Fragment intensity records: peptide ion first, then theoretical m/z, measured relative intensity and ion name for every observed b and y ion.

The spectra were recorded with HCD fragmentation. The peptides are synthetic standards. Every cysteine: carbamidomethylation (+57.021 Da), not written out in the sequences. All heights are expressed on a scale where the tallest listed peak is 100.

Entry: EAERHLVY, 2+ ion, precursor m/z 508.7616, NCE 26
182.081 46 y1
201.087 8 b2
281.150 36 y2
312.148 10 b5++
368.690 98 b6++
418.225 100 b7++
444.240 5 y7++
486.231 6 b4
531.293 3 y4
623.290 39 b5
687.394 6 y5
736.374 61 b6
816.436 10 y6
835.442 12 b7
887.473 5 y7

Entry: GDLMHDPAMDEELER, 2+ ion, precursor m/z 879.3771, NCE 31
175.119 9 y1
286.140 13 b3
304.162 4 y2
417.180 2 b4
417.246 3 y3
546.288 3 y4
554.239 9 b5
669.266 20 b6
671.291 11 y11++
675.331 13 y5
736.811 2 y12++
790.358 4 y6
793.353 5 y13++
921.398 4 y7
992.435 3 y8
1083.423 2 b10
1089.488 100 y9
1204.515 26 y10
1341.574 12 y11
1472.614 1 y12

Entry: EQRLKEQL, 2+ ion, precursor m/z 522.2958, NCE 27
132.102 6 y1
258.108 12 b2
260.160 27 y2
389.203 12 y3
392.719 10 b6++
393.745 1 y6++
414.210 13 b3
456.749 89 b7++
457.775 100 y7++
517.298 13 y4
527.294 20 b4
630.382 7 y5
655.389 57 b5
784.431 47 b6
786.483 9 y6
912.490 2 b7

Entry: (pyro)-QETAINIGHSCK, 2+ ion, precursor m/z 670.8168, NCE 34
147.113 8 y1
241.082 7 b2
307.143 14 y2
342.130 82 b3
351.174 2 y6++
394.175 30 y3
408.195 6 y7++
413.167 89 b4
464.737 11 y8++
500.256 6 y9++
526.251 21 b5
531.234 18 y4
550.779 4 y10++
588.256 75 y5
640.294 4 b6
701.340 34 y6
753.378 6 b7
815.383 100 y7
928.467 34 y8
947.458 2 b9
999.504 9 y9
1034.490 1 b10
1100.552 2 y10

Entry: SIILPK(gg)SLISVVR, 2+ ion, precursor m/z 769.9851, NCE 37
175.119 8 y1
201.123 48 b2
274.187 2 y2
314.207 25 b3
373.256 1 y3
460.288 9 y4
508.317 2 y8++
556.843 70 y9++
573.372 6 y5
613.385 6 y10++
686.456 6 y6
773.488 28 y7
1015.626 13 y8
1112.679 100 y9
1225.763 23 y10
1338.847 5 y11

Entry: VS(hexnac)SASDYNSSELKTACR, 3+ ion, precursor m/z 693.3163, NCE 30
175.119 6 y1
335.150 9 y2
406.187 11 y3
507.234 62 y4
583.285 9 y10++
635.329 36 y5
664.817 22 y11++
722.330 26 y12++
748.413 37 y6
765.846 73 y13++
801.365 39 y14++
844.881 100 y15++
877.456 27 y7
964.488 29 y8
1051.520 54 y9
1165.563 63 y10
1328.626 37 y11
1443.653 11 y12
1530.685 14 y13